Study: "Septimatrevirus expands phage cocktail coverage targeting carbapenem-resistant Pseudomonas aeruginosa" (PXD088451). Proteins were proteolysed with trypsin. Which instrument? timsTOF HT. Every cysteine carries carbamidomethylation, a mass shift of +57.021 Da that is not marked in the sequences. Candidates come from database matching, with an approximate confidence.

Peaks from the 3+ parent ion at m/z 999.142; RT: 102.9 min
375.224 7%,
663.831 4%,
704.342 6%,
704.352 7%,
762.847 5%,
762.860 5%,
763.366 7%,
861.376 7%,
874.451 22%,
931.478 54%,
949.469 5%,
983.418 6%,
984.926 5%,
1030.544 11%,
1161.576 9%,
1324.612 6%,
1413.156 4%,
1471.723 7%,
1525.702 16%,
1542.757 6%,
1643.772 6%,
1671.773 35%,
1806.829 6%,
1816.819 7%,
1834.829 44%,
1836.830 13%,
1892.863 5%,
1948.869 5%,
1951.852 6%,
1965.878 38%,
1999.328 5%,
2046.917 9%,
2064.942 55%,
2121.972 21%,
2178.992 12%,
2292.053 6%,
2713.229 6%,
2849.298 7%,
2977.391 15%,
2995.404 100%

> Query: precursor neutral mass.
2994.404 Da, which is the difference m/z − 1.00728 multiplied by 3.

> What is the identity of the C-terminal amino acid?
Lysine (K)

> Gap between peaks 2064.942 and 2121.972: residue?
The peaks are 57.030 apart, matching glycine (G) with residue mass 57.021.

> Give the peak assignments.
375.224 -> y3, 704.342 -> y6, 874.451 -> y8, 931.478 -> y9, 1030.544 -> y10, 1161.576 -> y11, 1471.723 -> y13, 1542.757 -> y14, 1413.156 -> y25²⁺, 762.847 -> b14²⁺, 1671.773 -> b15, 1834.829 -> b16, 1965.878 -> b17, 2064.942 -> b18, 2121.972 -> b19, 2178.992 -> b20, 2292.053 -> b21, 2849.298 -> b26, 1525.702 -> y14-NH3, 763.366 -> y14-NH3²⁺, 1816.819 -> b16-H2O, 1948.869 -> b17-NH3, 2046.917 -> b18-H2O, 1643.772 -> a15, 1806.829 -> a16, 2995.404 -> precursor

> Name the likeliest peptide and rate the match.
  GILN[Deamidated]GDYDHLPEQAFYMVGGIEEAVEK	85%
  something unlisted	15%

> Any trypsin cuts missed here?
There are none.

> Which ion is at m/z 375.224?
At m/z 375.224: y3, corresponding to the last 3 residues (VEK), charge 1+.

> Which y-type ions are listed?
y3, y6, y8, y9, y10, y11, y13, y14 and y25.

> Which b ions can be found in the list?
b14, b15, b16, b17, b18, b19, b20, b21 and b26.